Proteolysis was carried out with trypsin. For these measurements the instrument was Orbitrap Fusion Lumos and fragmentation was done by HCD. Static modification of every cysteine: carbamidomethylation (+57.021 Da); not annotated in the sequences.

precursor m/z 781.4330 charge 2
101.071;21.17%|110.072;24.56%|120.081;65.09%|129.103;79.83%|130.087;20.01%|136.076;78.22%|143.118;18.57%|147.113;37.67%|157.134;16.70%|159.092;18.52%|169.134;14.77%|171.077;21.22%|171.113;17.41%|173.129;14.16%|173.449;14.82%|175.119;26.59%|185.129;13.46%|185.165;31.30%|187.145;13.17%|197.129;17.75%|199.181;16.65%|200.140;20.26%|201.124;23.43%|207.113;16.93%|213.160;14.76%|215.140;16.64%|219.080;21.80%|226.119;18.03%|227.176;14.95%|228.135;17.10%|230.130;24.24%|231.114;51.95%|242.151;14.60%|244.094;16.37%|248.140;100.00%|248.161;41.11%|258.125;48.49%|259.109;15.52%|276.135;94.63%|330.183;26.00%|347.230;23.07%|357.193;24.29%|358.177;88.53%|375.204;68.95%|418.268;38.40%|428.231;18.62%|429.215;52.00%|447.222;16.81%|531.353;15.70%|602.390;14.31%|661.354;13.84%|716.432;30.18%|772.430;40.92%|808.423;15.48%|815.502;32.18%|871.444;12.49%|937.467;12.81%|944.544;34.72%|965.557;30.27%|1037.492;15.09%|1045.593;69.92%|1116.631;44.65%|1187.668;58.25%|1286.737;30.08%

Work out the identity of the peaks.
147.113 -> y1 +K, 248.161 -> y2 +T, 347.230 -> y3 +V, 418.268 -> y4 +A, 531.353 -> y5 +L, 602.390 -> y6 +A, 716.432 -> y7 +N, 815.502 -> y8 +V, 944.544 -> y9 +E, 1045.593 -> y10 +T, 1116.631 -> y11 +A, 1187.668 -> y12 +A, 1286.737 -> y13 +V, 276.135 -> b2 +QF, 375.204 -> b3 +V, 129.103 -> y1-H2O, 130.087 -> y1-NH3, 258.125 -> b2-H2O, 259.109 -> b2-NH3, 357.193 -> b3-H2O, 358.177 -> b3-NH3, 428.231 -> b4-H2O, 429.215 -> b4-NH3, 101.071 -> a1, 248.140 -> a2, 772.430 -> precursor-H2O²⁺, 143.118 -> internal VA-CO, 157.134 -> internal AL-CO, 171.113 -> internal VA, 173.129 -> internal VT-CO, 185.129 -> internal AL, 201.124 -> internal VT, 242.151 -> internal VAA, 120.081 -> imm(F)

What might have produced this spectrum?
QFVAATEVNALAVTK
How sure: 99%
Could also be: none in contention

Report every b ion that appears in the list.
b2 and b3.